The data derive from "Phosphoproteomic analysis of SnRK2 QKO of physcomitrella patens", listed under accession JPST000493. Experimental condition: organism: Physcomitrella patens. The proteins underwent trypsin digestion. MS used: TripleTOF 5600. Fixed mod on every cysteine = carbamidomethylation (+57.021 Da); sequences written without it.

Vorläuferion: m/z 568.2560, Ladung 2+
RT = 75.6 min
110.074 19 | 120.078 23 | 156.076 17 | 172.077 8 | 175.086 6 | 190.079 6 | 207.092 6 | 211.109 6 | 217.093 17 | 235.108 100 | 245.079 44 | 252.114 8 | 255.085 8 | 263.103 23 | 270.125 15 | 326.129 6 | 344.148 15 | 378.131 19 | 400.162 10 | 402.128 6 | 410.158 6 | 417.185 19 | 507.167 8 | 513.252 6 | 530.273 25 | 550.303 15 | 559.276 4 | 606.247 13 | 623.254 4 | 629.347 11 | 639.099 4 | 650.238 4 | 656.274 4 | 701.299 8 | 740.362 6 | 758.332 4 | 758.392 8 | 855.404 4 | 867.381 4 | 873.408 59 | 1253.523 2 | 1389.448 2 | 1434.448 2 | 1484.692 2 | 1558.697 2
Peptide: DFDEVLFNH, 0.99
PTMs: none
Molecular formula: C52H70N12O17
Share of listed intensity explained: 72%
Bond coverage: 7 of 8
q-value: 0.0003
Order not shown by the fragments: D1-F2
Peaks accounted for: 120.078 (imm F); 156.076 (y1+); 235.108 (a2+); 245.079 (internal DE); 263.103 (b2+); 270.125 (y2+); 344.148 (internal DEV); 378.131 (b3+); 400.162 (y3-NH3+); 417.185 (y3+); 507.167 (b4+); 513.252 (y4-NH3+); 530.273 (y4+); 606.247 (b5+); 629.347 (y5+); 740.362 (y6-H2O+); 758.392 (y6+); 855.404 (y7-H2O+); 873.408 (y7+)